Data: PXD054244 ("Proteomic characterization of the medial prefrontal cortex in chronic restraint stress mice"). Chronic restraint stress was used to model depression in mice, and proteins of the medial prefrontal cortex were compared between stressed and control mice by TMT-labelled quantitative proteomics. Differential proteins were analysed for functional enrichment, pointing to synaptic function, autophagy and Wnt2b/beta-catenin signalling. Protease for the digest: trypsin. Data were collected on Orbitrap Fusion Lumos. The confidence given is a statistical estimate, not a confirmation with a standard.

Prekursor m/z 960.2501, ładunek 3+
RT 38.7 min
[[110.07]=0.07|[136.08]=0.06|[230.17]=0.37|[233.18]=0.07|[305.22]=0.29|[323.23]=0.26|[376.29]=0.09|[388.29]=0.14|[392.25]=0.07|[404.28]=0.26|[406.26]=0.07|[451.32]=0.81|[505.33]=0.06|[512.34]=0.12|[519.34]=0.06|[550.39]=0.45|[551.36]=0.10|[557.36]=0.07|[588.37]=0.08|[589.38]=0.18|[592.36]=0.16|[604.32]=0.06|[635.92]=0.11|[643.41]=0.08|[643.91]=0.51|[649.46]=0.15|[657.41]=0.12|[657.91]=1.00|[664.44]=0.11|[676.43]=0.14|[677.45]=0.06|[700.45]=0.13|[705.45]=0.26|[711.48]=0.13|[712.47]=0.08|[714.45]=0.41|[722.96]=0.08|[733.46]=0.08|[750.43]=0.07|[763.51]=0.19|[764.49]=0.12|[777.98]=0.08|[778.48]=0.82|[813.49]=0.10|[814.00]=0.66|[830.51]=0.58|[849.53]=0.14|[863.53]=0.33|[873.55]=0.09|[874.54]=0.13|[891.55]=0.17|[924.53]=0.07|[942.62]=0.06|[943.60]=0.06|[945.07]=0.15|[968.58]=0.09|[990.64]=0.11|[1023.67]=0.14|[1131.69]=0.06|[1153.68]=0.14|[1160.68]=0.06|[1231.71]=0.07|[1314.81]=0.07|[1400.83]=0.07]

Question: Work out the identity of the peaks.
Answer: y(1) 451.32; y(3) 676.43; y(4) 733.46; y(5) 830.51; y(6) 943.60; b(1) 392.25; b(3) 592.36; b(4) 705.45; b(6) 873.55; b(14)++ 968.58; a(4) 677.45; whole tag 305.22

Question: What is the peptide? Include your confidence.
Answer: [TMTpro]-SVTLPASSALSANK[TMTpro]IPGPQK[TMTpro]
Certainty: confident

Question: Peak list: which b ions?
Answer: b1, b3, b4, b6 and b14.